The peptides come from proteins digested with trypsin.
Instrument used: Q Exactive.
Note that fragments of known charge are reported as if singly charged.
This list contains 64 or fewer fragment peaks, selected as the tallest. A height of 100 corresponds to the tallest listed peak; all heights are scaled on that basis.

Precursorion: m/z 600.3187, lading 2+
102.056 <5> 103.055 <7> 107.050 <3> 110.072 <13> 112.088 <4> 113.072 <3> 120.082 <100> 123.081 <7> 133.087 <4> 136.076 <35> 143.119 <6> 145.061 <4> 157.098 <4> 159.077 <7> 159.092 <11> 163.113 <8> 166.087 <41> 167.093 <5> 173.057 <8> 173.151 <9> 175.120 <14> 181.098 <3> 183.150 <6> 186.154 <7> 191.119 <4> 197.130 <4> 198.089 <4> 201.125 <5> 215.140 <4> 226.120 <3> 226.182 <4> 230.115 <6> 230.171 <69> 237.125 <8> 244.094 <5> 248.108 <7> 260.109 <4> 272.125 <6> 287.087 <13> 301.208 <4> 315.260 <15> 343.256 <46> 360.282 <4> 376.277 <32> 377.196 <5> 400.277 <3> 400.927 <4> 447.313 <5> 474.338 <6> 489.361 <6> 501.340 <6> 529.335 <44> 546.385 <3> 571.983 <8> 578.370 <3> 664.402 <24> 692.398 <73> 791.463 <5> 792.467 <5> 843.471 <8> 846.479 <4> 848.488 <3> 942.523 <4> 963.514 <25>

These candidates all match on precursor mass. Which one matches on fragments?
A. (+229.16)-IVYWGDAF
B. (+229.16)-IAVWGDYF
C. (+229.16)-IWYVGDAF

C, i.e. (+229.16)-IWYVGDAF. b and y ions matched in the spectrum: 6 for A, 2 for B and 8 for C.

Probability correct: 0.99
Ion assignments:
- y1 +F, 166.09
- y2 +A, 237.13
- b1 +(+229.16)-I, 343.26
- b2 +W, 529.34
- b3 +Y, 692.40
- b4 +V, 791.46
- b5 +G, 848.49
- b6 +D, 963.51
- a1, 315.26
- a2, 501.34
- a3, 664.40
- int. GD-CO, 145.06
- int. VG, 157.10
- int. GD, 173.06
- int. GDA, 244.09
- int. VGD, 272.13
- F immonium, 120.08
- Y immonium, 136.08
- W immonium, 159.09
- cleaved tag, 230.17
- b4 13C, 792.47